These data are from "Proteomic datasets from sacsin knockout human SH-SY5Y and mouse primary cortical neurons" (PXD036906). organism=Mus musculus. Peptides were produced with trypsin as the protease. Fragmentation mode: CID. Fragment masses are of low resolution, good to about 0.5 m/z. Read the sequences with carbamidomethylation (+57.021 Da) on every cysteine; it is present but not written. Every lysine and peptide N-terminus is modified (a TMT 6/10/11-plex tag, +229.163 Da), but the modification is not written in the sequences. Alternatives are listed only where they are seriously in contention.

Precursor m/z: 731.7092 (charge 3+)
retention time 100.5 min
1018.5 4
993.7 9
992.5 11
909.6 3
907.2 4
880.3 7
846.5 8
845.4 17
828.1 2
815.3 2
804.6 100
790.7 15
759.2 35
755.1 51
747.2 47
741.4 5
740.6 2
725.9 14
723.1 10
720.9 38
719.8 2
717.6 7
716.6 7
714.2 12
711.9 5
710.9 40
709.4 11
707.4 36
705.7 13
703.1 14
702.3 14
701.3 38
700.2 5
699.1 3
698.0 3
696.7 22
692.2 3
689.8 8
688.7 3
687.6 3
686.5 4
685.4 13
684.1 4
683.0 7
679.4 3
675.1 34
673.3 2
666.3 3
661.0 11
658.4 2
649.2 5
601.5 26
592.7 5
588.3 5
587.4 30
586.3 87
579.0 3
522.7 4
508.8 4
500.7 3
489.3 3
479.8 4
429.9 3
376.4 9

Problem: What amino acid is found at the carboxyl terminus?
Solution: Lysine, i.e. K.

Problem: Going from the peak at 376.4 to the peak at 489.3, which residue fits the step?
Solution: Between the peaks lies a gap of 112.9, matching leucine or isoleucine (L/I), for which the residue mass is 113.1.

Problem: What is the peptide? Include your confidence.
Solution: GYNHPCGWFCVPLK
Confidence: high, 99%
Lower-ranked matches: none

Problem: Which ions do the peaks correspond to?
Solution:
804.6,b11²⁺
586.3,y3
755.1,b10²⁺
747.2,y10²⁺
701.3,b4
675.1,b9²⁺
587.4,y3 13C
601.5,b8²⁺
845.4,y5
702.3,b4 13C
725.9,precursor-H2O³⁺
685.4,y4
992.5,y6
376.4,y1
846.5,y5 13C
686.5,y4 13C
489.3,y2